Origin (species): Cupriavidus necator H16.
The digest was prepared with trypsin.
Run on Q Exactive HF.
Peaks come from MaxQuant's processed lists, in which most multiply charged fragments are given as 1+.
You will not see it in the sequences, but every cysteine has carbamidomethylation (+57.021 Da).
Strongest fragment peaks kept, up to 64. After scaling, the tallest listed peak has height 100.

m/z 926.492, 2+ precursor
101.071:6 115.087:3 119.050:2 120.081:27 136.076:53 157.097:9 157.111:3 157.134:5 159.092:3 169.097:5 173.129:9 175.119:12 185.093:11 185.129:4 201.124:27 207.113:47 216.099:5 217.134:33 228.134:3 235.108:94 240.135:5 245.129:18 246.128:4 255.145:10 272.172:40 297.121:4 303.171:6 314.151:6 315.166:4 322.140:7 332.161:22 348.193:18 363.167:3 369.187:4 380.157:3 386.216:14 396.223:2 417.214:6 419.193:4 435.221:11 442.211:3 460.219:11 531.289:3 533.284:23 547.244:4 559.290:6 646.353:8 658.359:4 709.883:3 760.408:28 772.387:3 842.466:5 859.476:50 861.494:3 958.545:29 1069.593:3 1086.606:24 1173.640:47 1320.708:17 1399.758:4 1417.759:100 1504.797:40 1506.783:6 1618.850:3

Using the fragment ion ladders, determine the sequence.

With a charge of 2+, the precursor at m/z 926.492 amounts to 1850.969 Da as a neutral molecule.

The y ladder begins at 19.018 (water plus a proton) and is read from the C-terminus:
y1 175.119: +156.101 = R
y2 272.172: +97.053 = P
y3 386.216: +114.044 = N
y4 533.284: +147.068 = F
y6 760.408: +227.124 = tentatively A + R, or L/I + N, or Q + V, order unknown
y7 859.476: +99.068 = V
y8 958.545: +99.069 = V
y9 1086.606: +128.061 = Q
y10 1173.640: +87.034 = S
y11 1320.708: +147.068 = F
y12 1417.759: +97.051 = P
y13 1504.797: +87.038 = S
Interval from the last y ion to the full peptide (MH+): 347.18 = a gap, not read here

Stepping through the b ions from the N-terminus, beginning from a proton (1.007):
b2 235.108: +234.101 = tentatively A + Y, or F + S, or H + P, order unknown
b3 348.193: +113.085 = L/I
b4 435.221: +87.028 = S

From these steps alone: <234.101>LSPFSQVV<227.124>FNPR. L stands for leucine or isoleucine, which have the same mass.

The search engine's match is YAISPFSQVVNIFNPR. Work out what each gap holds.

234.101 = YA (calculated 234.100)
227.124 = NI (calculated 227.127)
Total: 1850.968 Da calculated, 1850.969 Da from the precursor.

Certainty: 0.99
Fragment annotation: imm Q (101.071), imm F (120.081), imm Y (136.076), int(SP-CO) (157.097), int(AI-CO) (157.134), int(IS-CO) (173.129), y1+ (175.119), int(SP) (185.093), int(AI) (185.129), int(IS) (201.124), a2+ (207.113), int(SQ) (216.099), int(PF-CO) (217.134), int(QV) (228.134), b2+ (235.108), int(PF) (245.129), y2-NH3+ (255.145), y2+ (272.172), int(SPF-H2O) (314.151), int(SQV) (315.166), int(SPF) (332.161), b3+ (348.193), int(FSQ) (363.167), y3-NH3+ (369.187), y3+ (386.216), b4-H2O+ (417.214), int(SPFS) (419.193), b4+ (435.221), int(PFSQ) (460.219), y4+ (533.284), int(PFSQV) (559.290), int(PFSQVV) (658.359), y6+ (760.408), y7+ (859.476), y8+ (958.545), y9+ (1086.606), y10+ (1173.640), y11+ (1320.708), y12-H2O+ (1399.758), y12+ (1417.759), y13+ (1504.797)